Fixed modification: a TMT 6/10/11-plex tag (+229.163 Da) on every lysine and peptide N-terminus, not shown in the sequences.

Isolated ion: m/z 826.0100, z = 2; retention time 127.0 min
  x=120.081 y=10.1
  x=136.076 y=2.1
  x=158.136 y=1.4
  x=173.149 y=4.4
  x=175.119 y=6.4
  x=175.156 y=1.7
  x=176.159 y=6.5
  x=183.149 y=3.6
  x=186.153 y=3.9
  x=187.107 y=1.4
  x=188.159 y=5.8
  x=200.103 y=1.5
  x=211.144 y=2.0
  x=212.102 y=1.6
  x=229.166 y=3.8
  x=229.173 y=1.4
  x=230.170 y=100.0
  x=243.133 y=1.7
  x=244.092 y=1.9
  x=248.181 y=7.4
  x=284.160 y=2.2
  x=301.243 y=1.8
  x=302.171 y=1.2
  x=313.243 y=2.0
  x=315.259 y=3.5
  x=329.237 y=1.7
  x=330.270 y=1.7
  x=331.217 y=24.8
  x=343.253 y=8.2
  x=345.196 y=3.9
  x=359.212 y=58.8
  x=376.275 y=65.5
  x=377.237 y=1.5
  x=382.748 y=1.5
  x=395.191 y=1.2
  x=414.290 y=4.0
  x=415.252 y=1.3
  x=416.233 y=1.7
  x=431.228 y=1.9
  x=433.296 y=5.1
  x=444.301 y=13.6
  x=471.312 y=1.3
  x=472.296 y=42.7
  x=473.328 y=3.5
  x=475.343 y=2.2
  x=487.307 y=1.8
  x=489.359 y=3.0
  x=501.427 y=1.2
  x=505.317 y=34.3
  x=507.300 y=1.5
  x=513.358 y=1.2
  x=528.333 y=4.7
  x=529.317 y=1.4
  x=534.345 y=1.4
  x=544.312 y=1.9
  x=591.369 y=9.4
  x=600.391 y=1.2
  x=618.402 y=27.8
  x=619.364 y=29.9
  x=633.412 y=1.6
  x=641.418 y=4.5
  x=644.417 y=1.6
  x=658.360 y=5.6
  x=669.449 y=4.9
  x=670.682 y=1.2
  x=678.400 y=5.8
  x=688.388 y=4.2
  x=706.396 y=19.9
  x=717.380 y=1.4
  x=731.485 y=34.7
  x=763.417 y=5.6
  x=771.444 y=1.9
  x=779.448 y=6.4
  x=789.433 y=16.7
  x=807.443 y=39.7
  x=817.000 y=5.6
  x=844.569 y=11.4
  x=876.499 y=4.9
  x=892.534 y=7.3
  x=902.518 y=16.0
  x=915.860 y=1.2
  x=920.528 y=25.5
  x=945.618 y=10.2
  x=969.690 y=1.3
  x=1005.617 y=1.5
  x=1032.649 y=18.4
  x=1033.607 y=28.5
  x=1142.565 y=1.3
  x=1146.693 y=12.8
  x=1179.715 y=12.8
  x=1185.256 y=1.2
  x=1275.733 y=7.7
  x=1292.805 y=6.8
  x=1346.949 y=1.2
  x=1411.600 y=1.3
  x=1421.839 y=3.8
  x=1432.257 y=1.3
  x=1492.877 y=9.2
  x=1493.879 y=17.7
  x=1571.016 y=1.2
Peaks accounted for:
376.275,y1 +K
505.317,y2 +E
618.402,y3 +L
731.485,y4 +L
844.569,y5 +I
945.618,y6 +T
1032.649,y7 +S
1179.715,y8 +F
1292.805,y9 +L
359.212,b1 +E
472.296,b2 +L
619.364,b3 +F
706.396,b4 +S
807.443,b5 +T
920.528,b6 +I
1033.607,b7 +L
1146.693,b8 +L
1275.733,b9 +E
487.307,y2-H2O
600.391,y3-H2O
688.388,b4-H2O
789.433,b5-H2O
902.518,b6-H2O
331.217,a1
444.301,a2
591.369,a3
678.400,a4
779.448,a5
892.534,a6
1005.617,a7
817.000,parent-H2O^2
243.133,LE internal
284.160,STI-H2O internal
302.171,STI internal
415.252,STIL internal
120.081,immonium F
230.170,tag ion
ID: ELFSTILLEK (almost certain, 99%)
Modified residues: only the fixed ones | Elemental formula: C72[13C]8H133N13[15N]2O21 | Calculated mass: 1650.0010 Da | Cleavages seen: 9 of 9 | From protein: Sponge, isoform E (spg, Q9VAS8) | Residues: 1145-1154 | Protein's organism: Drosophila melanogaster | Residues the ladder does not order: none

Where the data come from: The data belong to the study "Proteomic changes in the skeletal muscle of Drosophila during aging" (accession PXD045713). Sample organism: Drosophila melanogaster. Conditions of this sample: run type: fraction series; strain: w1118; material: thorax (skeletal muscle), male; mixed conditions: age 1 week and 8 weeks; fraction: 7. The protein sample was treated with trypsin for digestion. Instrument: Orbitrap Fusion (fragmentation by HCD).